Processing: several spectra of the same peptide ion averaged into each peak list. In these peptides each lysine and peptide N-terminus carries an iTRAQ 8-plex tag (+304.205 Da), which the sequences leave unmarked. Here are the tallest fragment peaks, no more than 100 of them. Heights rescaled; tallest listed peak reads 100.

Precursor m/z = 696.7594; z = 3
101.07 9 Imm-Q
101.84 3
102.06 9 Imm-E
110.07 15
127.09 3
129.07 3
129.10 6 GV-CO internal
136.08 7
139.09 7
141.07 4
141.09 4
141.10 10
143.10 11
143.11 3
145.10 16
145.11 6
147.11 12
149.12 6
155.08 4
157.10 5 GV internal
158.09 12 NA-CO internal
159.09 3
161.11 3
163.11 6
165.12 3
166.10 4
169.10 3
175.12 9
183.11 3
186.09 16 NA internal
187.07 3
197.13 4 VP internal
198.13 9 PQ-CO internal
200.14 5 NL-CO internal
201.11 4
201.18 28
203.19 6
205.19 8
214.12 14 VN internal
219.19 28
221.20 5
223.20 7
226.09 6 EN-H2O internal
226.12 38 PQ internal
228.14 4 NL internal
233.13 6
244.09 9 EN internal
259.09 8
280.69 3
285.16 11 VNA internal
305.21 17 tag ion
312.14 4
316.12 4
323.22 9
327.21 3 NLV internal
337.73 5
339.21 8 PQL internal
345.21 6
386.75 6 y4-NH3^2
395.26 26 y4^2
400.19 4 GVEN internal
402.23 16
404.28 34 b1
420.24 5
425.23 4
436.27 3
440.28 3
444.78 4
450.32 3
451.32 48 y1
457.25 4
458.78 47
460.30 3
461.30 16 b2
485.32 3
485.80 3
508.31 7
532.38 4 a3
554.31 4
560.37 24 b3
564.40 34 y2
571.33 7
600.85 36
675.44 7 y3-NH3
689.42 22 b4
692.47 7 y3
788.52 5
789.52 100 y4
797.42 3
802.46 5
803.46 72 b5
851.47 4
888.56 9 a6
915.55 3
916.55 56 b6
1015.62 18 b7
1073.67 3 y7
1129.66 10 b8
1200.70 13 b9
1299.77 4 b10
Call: VGVENLVNAVPQLK
Estimated confidence: 99%
Other contenders: none found
PTMs: only the fixed ones
Elemental formula: C80[13C]14H162N24[15N]2O26
Monoisotopic mass: 2087.2564 Da
Intensity explained: 61%
Cleavages seen: 13 of 13
Species: Escherichia coli
Order not shown by the fragments: none

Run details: Organism(s): Escherichia coli. Precursor fragmentation: HCD.